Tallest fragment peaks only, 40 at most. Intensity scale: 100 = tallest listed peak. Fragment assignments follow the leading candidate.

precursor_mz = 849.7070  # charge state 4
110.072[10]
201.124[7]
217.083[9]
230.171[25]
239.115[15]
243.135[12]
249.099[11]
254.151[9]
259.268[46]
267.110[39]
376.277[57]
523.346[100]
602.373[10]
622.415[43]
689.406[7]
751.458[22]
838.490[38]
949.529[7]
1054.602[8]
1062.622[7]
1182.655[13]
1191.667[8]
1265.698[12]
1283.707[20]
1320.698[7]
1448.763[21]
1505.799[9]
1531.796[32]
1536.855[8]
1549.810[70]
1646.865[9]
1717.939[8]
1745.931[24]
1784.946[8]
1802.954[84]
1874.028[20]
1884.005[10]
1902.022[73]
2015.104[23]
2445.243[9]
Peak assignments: y1 = 376.277, y2 = 523.346, y3 = 622.415, y4 = 751.458, y5 = 838.490, b2 = 267.110, b6 = 949.529, b7 = 1062.622, b8 = 1191.667, b9 = 1320.698, b10 = 1448.763, b11 = 1549.810, b12 = 1646.865, b13 = 1745.931, b14 = 1802.954, b15 = 1902.022, b16 = 2015.104, b20 = 2445.243, b2-H2O = 249.099, b11-H2O = 1531.796, b14-H2O = 1784.946, b15-H2O = 1884.005, a2 = 239.115, a13 = 1717.939, a15 = 1874.028, internal LS = 201.124, internal SE = 217.083, internal IE = 243.135, internal PVG = 254.151, H immonium = 110.072, intact tag = 230.171
Interpretation: HEPDLK[TMT6plex]IEEQTPVGVLEADDLSEVFK[TMT6plex] (99%)
Calculated mass: 3394.7914 Da
Error: +2.2 ppm
Cleavages seen: 18 of 25
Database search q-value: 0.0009
From protein: Spore coat protein B (cotB, P07789)
Residues: 148-173
Organism: Bacillus subtilis
Order taken from the database: H1-E2, P3-K6, E17-D20

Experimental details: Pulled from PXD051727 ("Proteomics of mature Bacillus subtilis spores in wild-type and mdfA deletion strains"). The analysed material came from Bacillus subtilis PY79. Enzyme: trypsin. The experiment used Orbitrap Fusion as its mass spectrometer.